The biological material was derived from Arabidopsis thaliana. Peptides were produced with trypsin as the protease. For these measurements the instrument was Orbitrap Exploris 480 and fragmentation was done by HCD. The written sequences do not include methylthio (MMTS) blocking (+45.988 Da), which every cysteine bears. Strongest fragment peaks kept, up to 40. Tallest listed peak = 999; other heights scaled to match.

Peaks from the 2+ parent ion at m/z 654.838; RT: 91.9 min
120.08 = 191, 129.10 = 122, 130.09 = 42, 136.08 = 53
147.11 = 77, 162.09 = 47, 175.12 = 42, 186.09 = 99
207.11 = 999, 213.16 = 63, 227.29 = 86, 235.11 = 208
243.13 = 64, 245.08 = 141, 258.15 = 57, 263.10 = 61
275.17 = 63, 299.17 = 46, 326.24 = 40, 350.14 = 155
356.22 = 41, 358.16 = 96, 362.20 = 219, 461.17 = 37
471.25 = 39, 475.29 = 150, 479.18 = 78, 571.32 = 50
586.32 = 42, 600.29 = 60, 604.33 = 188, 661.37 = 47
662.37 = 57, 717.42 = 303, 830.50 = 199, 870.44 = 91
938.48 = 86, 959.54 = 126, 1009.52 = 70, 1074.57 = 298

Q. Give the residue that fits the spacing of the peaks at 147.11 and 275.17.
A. The difference is 128.06, which corresponds to glutamine (Q), residue mass 128.06.

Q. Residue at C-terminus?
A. K, that is, lysine.

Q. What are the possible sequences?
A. SFDELLELSQK [99%]

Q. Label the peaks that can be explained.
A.
207.11	a2
717.42	y6
1074.57	y9
362.20	y3
235.11	b2
830.50	y7
120.08	Imm-F
604.33	y5
350.14	b3
475.29	y4
245.08	int. DE
959.54	y8
129.10	y1-H2O
358.16	int. DEL
479.18	b4
147.11	y1
243.13	int. EL
275.17	y2
263.10	int. FD
258.15	y2-NH3
586.32	y5-H2O
130.09	y1-NH3
356.22	int. ELL
471.25	int. DELL
461.17	b4-H2O

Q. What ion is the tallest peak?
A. The peak at m/z 207.11 belongs to a2, i.e. the first 2 residues (SF), charge 1+, minus CO.

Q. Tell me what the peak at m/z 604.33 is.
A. Identity of m/z 604.33: y5 - the last 5 residues (ELSQK), charge 1+.

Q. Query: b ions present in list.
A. b2, b3 and b4.